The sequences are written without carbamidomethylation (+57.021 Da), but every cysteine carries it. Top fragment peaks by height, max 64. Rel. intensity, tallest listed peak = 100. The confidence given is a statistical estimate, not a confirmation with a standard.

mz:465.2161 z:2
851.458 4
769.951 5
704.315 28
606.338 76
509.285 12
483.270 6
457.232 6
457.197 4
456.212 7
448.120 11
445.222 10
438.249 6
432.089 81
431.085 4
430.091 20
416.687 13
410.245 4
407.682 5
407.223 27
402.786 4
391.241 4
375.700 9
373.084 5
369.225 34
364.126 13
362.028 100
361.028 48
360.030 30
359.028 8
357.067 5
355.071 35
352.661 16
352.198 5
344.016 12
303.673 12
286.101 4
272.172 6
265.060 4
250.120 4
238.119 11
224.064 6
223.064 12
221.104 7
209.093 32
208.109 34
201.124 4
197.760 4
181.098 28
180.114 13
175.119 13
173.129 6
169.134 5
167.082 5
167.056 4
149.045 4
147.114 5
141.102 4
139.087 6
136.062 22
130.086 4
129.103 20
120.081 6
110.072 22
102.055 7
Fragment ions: 175.119 [y(1) +R], 272.172 [y(2) +P], 369.225 [y(3) +P], 704.315 [y(6) +PAS(ph)], 352.661 [y(6)++], 352.198 [y(3)-NH3], 438.249 [y(4)-H3PO4], 509.285 [y(5)-H3PO4], 606.338 [y(6)-H3PO4], 303.673 [y(6)-H3PO4++], 208.109 [b(2)-H2O], 209.093 [b(2)-NH3], 456.212 [precursor-H2O++]
Potential peptides:
1. QPPAS(ph)PPR: 99%
Mods: phosphorylation on S5
Molecular formula: C37H61N12O14P
Order taken from the database: Q1-P2, P3-S5

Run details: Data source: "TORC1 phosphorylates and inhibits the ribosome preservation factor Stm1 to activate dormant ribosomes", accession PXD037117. Species listed for the study: Saccharomyces cerevisiae and Homo sapiens. Acquisition was done on Orbitrap Fusion Lumos.